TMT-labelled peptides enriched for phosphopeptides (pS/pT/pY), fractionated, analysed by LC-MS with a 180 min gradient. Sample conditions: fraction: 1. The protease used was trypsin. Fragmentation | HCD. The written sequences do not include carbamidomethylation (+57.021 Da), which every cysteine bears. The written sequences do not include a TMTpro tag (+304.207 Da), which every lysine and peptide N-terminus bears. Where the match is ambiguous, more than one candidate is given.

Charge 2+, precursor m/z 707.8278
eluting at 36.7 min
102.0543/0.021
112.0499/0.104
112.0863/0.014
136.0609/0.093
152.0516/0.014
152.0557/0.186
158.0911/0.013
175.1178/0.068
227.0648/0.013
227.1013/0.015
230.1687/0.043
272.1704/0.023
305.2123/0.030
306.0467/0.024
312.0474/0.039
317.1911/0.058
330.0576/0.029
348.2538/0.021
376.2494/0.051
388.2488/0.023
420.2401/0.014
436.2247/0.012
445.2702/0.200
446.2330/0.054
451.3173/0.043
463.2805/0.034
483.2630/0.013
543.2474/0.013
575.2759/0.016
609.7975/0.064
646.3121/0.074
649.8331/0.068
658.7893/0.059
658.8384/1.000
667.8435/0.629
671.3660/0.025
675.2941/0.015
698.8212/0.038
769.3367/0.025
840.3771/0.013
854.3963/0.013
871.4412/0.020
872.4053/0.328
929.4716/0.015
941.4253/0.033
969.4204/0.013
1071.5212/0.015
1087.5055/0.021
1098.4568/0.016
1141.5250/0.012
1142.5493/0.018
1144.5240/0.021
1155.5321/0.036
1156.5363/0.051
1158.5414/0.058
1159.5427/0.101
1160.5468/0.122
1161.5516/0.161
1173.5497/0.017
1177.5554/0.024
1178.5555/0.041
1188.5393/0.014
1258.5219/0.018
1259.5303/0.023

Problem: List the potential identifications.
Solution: AS[Phospho]PEAEEAAR, probability 0.99

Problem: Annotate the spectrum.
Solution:
175.1178: y1
317.1911: y3
446.2330: y4
575.2759: y5
646.3121: y6
872.4053: y8
376.2494: b1
543.2474: b2
769.3367: b4
840.3771: b5
969.4204: b6
1098.4568: b7
158.0911: y1-NH3
854.3963: y8-H2O
941.4253: y9-H3PO4
445.2702: b2-H3PO4
671.3660: b4-H3PO4
871.4412: b6-H3PO4
1071.5212: b8-H3PO4
1142.5493: b9-H3PO4
348.2538: a1
658.8384: p-H3PO4 2+
698.8212: p-H2O 2+
227.1013: internal PE
102.0543: immonium E
112.0863: immonium R-NH3
305.2123: whole tag

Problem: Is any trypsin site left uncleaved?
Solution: Missed sites: 0.

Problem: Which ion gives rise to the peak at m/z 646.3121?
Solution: m/z 646.3121 is due to y6, that is, the last 6 residues (AEEAAR), charge 1+.

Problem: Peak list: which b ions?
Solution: b1, b2, b4, b5, b6 and b7.